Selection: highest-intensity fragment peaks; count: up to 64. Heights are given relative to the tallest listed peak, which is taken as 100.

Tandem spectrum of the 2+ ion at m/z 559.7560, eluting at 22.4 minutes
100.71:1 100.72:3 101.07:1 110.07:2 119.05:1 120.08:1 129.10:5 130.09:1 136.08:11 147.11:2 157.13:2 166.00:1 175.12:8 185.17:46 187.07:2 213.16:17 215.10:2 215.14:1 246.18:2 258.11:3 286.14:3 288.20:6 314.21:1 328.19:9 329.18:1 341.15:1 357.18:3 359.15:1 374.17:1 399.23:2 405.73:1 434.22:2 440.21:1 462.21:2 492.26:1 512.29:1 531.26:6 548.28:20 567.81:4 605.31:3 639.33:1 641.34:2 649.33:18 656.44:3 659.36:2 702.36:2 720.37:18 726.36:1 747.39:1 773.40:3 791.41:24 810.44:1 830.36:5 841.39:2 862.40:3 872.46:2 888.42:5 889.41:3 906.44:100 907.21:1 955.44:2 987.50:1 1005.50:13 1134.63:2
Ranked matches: {"YNDSFMVSR": "good"}
Theoretical neutral mass: 1117.4862 Da
Precursor mass error: +10.0 ppm
Peak annotations: 175.12 [y1+]; 492.26 [y4+]; 639.33 [y5+]; 726.36 [y6+]; 841.39 [y7+]; 955.44 [y8+]; 120.08 [F immonium]; 136.08 [Y immonium]
Likely also present: IVDAATPFER (2+), giving 213.16 [b2+]; 328.19 [b3+]; 399.23 [b4+]; 548.28 [y4+]; 649.33 [y5+]; 720.37 [y6+]; 791.41 [y7+]; 906.44 [y8+]; 1005.50 [y9+]

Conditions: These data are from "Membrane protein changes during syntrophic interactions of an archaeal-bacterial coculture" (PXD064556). The study's record names Nitratidesulfovibrio vulgaris str. Hildenborough and Methanococcus maripaludis S2. The protease used was trypsin. Mass spectrometer Orbitrap Exploris 480, fragmentation HCD.